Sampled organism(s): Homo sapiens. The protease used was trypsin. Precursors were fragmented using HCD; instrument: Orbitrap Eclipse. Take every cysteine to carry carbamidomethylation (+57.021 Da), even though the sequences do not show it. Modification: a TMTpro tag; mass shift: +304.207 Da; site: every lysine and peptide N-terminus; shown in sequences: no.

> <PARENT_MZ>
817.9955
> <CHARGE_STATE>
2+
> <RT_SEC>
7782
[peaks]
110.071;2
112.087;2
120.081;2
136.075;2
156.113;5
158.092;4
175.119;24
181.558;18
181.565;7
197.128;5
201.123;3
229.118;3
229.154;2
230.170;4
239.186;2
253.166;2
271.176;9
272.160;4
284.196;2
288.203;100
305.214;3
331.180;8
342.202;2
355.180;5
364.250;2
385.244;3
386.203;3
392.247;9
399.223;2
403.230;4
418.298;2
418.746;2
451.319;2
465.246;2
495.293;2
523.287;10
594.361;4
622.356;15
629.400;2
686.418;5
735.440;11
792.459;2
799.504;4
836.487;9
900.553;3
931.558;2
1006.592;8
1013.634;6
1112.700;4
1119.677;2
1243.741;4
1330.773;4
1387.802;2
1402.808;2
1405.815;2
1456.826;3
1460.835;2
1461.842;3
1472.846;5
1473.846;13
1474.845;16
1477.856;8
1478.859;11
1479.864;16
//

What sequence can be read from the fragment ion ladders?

For precursor m/z 817.9955 and charge 2+: neutral mass 1633.976 Da.

y series, read from the C-terminus, beginning at water plus a proton (19.018):
y1 175.119: +156.101 = R
y2 288.203: +113.084 = L/I
y3 403.230: +115.027 = D
y5 629.400: +226.170 = tentatively L/I + L/I
y6 686.418: +57.018 = G
y7 799.504: +113.086 = L/I
y8 900.553: +101.049 = T
y9 1013.634: +113.081 = L/I
y10 1112.700: +99.066 = V
y11 1243.741: +131.041 = M
Subtract the last y ion from the whole peptide (MH+): 391.24 = S with the terminal +304.21

b fragments, read from the N-terminus, starting with one proton (1.007):
b1 392.247: +391.240 = S with the terminal +304.21
b2 523.287: +131.040 = M
b3 622.356: +99.069 = V
b4 735.440: +113.084 = L/I
b5 836.487: +101.047 = T
b7 1006.592: +170.105 = perhaps A + V, or G + L/I (order unknown)
b8 1119.677: +113.085 = L/I

b 1119.677 plus y 403.230 differs from the neutral mass plus two protons by 113.08 = L/I

It matches SMVLTLGLIDLR, which is 1633.976 Da by calculation. Telling L from I takes more than these masses.

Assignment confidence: 99%
Peaks accounted for:
imm R-NH3	112.087
y1-NH3+	158.092
y1+	175.119
int. ID-CO	201.123
int. ID	229.118
y2-NH3+	271.176
int. TLG	272.160
int. LGL	284.196
y2+	288.203
intact tag	305.214
int. LID	342.202
a1+	364.250
int. LTLG	385.244
y3-NH3+	386.203
b1+	392.247
int. GLID	399.223
y3+	403.230
a2+	495.293
b2+	523.287
a3+	594.361
b3+	622.356
y5+	629.400
y6+	686.418
b4+	735.440
y7+	799.504
b5+	836.487
y8+	900.553
b6-H2O+	931.558
b7+	1006.592
y9+	1013.634
y10+	1112.700
b8+	1119.677
y11+	1243.741